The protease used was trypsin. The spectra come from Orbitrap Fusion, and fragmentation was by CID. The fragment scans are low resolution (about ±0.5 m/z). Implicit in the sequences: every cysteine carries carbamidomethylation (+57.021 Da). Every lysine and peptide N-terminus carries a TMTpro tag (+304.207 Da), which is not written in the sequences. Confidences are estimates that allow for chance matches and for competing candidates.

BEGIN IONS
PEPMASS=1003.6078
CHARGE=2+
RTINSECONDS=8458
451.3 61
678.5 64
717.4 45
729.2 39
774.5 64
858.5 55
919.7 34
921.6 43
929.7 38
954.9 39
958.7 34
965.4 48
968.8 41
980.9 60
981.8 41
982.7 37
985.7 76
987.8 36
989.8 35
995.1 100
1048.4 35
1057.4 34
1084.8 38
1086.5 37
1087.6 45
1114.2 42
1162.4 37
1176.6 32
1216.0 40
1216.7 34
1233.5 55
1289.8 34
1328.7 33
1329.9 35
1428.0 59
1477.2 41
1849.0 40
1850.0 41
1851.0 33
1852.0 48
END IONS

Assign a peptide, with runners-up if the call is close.
LLGELQEQIVQK
ID confidence: confident

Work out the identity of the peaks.
451.3 [y1], 678.5 [y3], 717.4 [b4], 919.7 [y5], 958.7 [b6], 1048.4 [y6], 1087.6 [b7], 1176.6 [y7], 1289.8 [y8], 1328.7 [b9], 1428.0 [b10]

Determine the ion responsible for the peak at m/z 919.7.
m/z 919.7 represents y5, namely the last 5 residues (QIVQK), charge 1+.

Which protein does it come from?
A-kinase anchor protein 9 (AKAP9, Q99996), residues 358 to 369.

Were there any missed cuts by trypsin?
It has none.

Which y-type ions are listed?
y1, y3, y5, y6, y7 and y8.